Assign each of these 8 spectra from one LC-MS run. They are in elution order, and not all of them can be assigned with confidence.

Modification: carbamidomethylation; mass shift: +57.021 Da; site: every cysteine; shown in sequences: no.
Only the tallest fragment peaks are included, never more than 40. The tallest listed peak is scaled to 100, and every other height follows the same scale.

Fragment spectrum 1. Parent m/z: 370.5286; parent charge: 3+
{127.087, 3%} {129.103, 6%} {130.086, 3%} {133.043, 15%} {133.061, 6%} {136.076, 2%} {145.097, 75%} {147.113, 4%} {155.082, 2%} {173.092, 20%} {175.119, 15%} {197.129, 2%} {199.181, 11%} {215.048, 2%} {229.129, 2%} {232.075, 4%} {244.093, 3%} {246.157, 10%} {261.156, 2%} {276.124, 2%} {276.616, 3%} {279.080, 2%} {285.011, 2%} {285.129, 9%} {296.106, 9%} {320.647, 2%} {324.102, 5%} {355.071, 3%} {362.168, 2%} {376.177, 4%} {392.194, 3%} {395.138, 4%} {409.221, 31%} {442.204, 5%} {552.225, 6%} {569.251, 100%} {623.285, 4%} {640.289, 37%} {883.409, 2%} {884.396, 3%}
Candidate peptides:
#1 LIDQQNHNK	0.90
Calculated monoisotopic mass: 1108.5625 Da
Order taken from the database: D3-H7
Ions assigned: 147.113 y1 +K, 261.156 y2 +N, 883.409 y7, 442.204 y7 2+, 129.103 y1-H2O, 130.086 y1-NH3, 623.285 y5-NH3, 376.177 y6-NH3 2+, 199.181 a2

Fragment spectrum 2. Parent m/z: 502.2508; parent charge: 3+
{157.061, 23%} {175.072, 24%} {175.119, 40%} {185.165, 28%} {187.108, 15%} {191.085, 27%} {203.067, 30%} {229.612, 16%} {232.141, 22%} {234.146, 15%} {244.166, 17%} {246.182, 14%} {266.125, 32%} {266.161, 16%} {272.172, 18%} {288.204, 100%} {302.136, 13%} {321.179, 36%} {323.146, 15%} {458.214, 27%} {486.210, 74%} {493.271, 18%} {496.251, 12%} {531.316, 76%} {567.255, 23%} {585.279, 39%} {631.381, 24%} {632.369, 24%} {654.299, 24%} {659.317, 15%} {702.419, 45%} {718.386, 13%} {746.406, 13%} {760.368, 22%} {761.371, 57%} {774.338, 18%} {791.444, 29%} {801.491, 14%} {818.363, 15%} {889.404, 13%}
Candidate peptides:
#1 HQGYVSSNTPLSSK	0.99
Calculated monoisotopic mass: 1503.7318 Da
Order taken from the database: H1-Q2, P10-L11, S13-K14
Ions assigned: 234.146 y2 +SK, 321.179 y3 +S, 531.316 y5 +PL, 266.161 y5 2+, 632.369 y6 +T, 746.406 y7 +N, 266.125 b2 +HQ, 323.146 b3 +G, 486.210 b4 +Y, 585.279 b5 +V, 654.299 b6-H2O, 458.214 a4, 496.251 parent-H2O 3+

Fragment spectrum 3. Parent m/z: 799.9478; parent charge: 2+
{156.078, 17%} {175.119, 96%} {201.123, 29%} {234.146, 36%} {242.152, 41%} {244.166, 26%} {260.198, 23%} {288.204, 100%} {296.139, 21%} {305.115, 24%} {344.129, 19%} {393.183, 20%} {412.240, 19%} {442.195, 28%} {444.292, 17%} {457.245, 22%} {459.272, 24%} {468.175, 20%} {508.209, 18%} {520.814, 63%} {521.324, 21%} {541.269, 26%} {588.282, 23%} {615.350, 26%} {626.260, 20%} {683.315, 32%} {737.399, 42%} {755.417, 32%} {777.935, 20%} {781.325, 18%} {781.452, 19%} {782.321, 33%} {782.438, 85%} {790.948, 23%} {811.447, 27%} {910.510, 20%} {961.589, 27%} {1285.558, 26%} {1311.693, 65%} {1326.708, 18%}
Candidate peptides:
#1 GVVTSDIVGRPTEIR	0.90
Calculated monoisotopic mass: 1597.8788 Da
Order taken from the database: G1-D6, I7-R10, P11-E13
Ions assigned: 175.119 y1 +R, 288.204 y2 +I, 615.350 y5 +PTE, 520.814 y9 2+, 1311.693 b13, 811.447 y7-NH3, 910.510 y8-NH3, 1326.708 y12-NH3, 790.948 parent-H2O 2+

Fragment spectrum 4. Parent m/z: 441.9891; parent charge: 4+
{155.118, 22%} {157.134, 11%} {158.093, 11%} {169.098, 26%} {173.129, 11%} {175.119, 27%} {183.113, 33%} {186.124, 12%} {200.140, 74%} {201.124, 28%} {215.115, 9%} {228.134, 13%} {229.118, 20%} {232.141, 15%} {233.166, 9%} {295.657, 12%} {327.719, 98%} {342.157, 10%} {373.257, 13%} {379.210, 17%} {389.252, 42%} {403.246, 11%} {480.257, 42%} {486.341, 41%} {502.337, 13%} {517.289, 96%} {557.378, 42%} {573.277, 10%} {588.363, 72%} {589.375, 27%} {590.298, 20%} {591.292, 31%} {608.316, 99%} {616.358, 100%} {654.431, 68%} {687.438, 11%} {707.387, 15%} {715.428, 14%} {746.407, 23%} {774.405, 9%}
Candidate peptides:
#1 NIFGHLHSIEDLGGKK	0.90
Calculated monoisotopic mass: 1763.9319 Da
Order taken from the database: N1-I2, F3-I9, E10-D11, G13-K16
Ions assigned: 389.252 y4, 502.337 y5 +L, 746.407 y7 +ED, 228.134 b2 +NI, 200.140 a2
Probably co-isolated: RFVNVVQTFGR, charge 3, m/z 441.58; its peaks: 175.119 y1, 232.141 y2, 379.210 y3, 403.246 b3, 480.257 y4, 517.289 b4, 608.316 y5, 616.358 b5, 707.387 y6, 715.428 b6

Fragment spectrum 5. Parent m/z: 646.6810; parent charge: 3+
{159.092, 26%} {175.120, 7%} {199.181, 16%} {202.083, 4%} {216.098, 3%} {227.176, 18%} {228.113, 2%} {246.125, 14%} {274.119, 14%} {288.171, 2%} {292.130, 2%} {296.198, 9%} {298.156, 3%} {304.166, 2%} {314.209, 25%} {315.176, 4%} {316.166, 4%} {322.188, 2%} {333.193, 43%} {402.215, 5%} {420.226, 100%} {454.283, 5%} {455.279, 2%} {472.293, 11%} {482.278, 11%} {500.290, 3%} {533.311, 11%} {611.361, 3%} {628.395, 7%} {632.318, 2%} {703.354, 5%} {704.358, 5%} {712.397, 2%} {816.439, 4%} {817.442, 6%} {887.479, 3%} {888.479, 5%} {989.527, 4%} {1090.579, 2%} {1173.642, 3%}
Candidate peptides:
#1 SQAEVHLYSGTHGVLALR	0.60
Ions assigned: 175.120 y1 +R, 1173.642 y11, 712.397 y13 2+ +HL, 216.098 b2 +SQ, 817.442 y15-H2O 2+

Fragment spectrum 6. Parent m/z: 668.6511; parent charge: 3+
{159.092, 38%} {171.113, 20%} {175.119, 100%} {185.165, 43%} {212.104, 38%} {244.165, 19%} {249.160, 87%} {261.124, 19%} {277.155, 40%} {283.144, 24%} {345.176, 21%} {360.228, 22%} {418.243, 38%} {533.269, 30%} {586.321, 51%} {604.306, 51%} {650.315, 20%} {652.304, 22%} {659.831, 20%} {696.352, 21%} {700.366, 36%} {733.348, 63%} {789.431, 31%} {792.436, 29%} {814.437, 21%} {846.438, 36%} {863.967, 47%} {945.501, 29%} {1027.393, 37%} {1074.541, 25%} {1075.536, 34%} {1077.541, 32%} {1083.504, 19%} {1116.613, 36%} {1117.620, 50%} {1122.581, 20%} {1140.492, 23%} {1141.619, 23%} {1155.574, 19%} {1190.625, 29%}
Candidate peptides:
#1 DGDAVHGEYTLLEADGSVR	0.90
Calculated monoisotopic mass: 2002.9232 Da
Order taken from the database: D1-L11, G16-V18
Ions assigned: 175.119 y1 +R, 418.243 y4 +GSV, 533.269 y5 +D, 604.306 y6 +A, 733.348 y7 +E, 846.438 y8 +L, 696.352 y13-H2O 2+, 1140.492 b11-H2O

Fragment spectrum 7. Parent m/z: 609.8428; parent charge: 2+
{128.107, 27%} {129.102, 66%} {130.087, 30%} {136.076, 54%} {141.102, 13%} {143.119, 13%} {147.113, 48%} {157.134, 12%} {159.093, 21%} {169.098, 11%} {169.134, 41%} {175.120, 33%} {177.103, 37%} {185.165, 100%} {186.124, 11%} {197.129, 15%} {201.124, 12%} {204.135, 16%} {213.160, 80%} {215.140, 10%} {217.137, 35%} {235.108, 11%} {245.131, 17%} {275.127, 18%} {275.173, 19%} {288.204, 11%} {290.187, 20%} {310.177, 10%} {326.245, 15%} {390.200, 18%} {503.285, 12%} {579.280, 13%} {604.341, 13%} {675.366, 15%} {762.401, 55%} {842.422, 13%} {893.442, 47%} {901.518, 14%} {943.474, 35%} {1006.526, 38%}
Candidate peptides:
#1 LVIMSATLDAGK	0.99
Calculated monoisotopic mass: 1217.6690 Da
Protein: RNA helicase (101746103, A0A8R2AIF8)
Residues: 225-236
Order taken from the database: L1-V2, A6-T7
Ions assigned: 147.113 y1 +K, 204.135 y2 +G, 275.173 y3 +A, 390.200 y4 +D, 503.285 y5 +L, 675.366 y7 +AT, 762.401 y8 +S, 893.442 y9 +M, 1006.526 y10 +I, 213.160 b2 +LV, 326.245 b3 +I, 129.102 y1-H2O, 130.087 y1-NH3, 186.124 y2-H2O, 185.165 a2, 197.129 internal-TL-H2O, 215.140 internal-TL, 217.137 internal-IM-CO, 245.131 internal-IM

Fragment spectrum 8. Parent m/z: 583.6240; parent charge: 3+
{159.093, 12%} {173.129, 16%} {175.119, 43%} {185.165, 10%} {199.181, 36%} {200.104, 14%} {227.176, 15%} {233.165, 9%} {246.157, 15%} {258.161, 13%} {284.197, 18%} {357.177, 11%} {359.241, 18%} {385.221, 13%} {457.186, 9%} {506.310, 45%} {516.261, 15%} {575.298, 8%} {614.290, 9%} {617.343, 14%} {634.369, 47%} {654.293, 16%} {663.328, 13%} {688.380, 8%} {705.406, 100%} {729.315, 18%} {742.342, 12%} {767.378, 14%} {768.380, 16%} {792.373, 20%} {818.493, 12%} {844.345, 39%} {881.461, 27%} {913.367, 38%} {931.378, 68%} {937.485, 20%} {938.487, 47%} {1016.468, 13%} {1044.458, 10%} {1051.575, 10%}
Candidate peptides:
#1 DTRGPSDDSIAQFLAR	0.99
Calculated monoisotopic mass: 1747.8489 Da
Order taken from the database: D1-S6
Ions assigned: 175.119 y1 +R, 246.157 y2 +A, 359.241 y3 +L, 506.310 y4 +F, 634.369 y5 +Q, 705.406 y6 +A, 818.493 y7 +I, 614.290 b6, 729.315 b7 +D, 844.345 b8 +D, 931.378 b9 +S, 1044.458 b10 +I, 617.343 y5-NH3, 688.380 y6-NH3, 913.367 b9-H2O, 457.186 b9-H2O 2+, 1016.468 a10, 200.104 internal-AQ

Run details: Species sampled: Bombyx mori. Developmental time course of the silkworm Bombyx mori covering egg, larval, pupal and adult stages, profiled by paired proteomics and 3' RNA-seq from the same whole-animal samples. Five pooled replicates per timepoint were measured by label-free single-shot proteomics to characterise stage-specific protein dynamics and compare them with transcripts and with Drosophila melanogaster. Sample details: material: whole animal; time: pupa, day 3 post-pupation; stage: pupa. Digested with trypsin. Fragmentation was carried out by HCD, with Orbitrap Exploris 480 as the instrument.